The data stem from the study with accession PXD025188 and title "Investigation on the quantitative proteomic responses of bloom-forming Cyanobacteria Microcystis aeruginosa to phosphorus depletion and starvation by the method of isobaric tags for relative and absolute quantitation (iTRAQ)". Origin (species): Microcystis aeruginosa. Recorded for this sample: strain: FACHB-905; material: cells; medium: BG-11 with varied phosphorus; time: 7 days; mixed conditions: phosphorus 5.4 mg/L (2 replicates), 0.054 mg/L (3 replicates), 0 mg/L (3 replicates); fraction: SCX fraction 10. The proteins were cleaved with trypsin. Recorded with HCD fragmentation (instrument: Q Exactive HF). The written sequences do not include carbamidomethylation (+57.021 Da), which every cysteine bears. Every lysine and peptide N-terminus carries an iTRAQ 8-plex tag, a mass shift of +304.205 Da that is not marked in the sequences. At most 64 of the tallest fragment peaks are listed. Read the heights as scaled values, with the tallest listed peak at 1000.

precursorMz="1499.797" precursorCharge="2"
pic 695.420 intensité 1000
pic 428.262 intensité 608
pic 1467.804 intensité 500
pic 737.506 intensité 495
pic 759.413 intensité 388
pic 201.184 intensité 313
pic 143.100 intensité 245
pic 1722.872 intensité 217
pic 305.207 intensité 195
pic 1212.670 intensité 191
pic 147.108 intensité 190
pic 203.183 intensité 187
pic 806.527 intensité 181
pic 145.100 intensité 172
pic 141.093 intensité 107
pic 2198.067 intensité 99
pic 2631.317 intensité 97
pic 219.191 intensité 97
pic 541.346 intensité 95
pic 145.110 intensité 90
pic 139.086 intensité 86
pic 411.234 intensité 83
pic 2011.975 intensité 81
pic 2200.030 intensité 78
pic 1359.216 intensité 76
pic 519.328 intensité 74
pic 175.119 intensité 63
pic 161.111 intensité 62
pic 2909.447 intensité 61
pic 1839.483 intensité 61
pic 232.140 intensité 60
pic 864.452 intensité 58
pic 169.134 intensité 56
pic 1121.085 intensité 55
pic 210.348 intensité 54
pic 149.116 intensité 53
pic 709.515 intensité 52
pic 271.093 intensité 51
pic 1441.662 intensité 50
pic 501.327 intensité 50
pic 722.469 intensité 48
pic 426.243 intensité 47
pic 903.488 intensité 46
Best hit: KSVCEPMQTGITAIDAM[Oxidation]IPVGR
Confidence in the match: 0.85
Elemental formula: C114[13C]14H220N34[15N]2O39S3 | Monoisotopic mass: 2997.5911 Da | Explained intensity: 54% | Backbone bonds with an ion: 7 of 21 | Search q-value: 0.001 | Protein match: ATP synthase subunit alpha (atpA, B0JWV1) | Protein's organism: Microcystis aeruginosa | Stretches of unproven order: S2-E5, P6-D15, A16-M17, P19-V20
Peaks accounted for:
pic 695.420 intensité 1000 [y_7-CH4SO]
pic 428.262 intensité 608 [y_4]
pic 1467.804 intensité 500 [prec-CH4SO++]
pic 737.506 intensité 495 [b_1]
pic 759.413 intensité 388 [y_7]
pic 201.184 intensité 313 [?]
pic 143.100 intensité 245 [?]
pic 1722.872 intensité 217 [?]
pic 305.207 intensité 195 [?]
pic 1212.670 intensité 191 [b_5]
pic 147.108 intensité 190 [?]
pic 203.183 intensité 187 [?]
pic 806.527 intensité 181 [b_2-H2O]
pic 145.100 intensité 172 [?]
pic 141.093 intensité 107 [?]
pic 2198.067 intensité 99 [?]
pic 2631.317 intensité 97 [?]
pic 219.191 intensité 97 [?]
pic 541.346 intensité 95 [y_5]
pic 145.110 intensité 90 [?]
pic 139.086 intensité 86 [?]
pic 411.234 intensité 83 [y_4-NH3]
pic 2011.975 intensité 81 [?]
pic 2200.030 intensité 78 [?]
pic 1359.216 intensité 76 [?]
pic 519.328 intensité 74 [?]
pic 175.119 intensité 63 [y_1]
pic 161.111 intensité 62 [?]
pic 2909.447 intensité 61 [?]
pic 1839.483 intensité 61 [?]
pic 232.140 intensité 60 [y_2]
pic 864.452 intensité 58 [?]
pic 169.134 intensité 56 [?]
pic 1121.085 intensité 55 [?]
pic 210.348 intensité 54 [?]
pic 149.116 intensité 53 [?]
pic 709.515 intensité 52 [a_1]
pic 271.093 intensité 51 [?]
pic 1441.662 intensité 50 [?]
pic 501.327 intensité 50 [?]
pic 722.469 intensité 48 [?]
pic 426.243 intensité 47 [?]
pic 903.488 intensité 46 [?]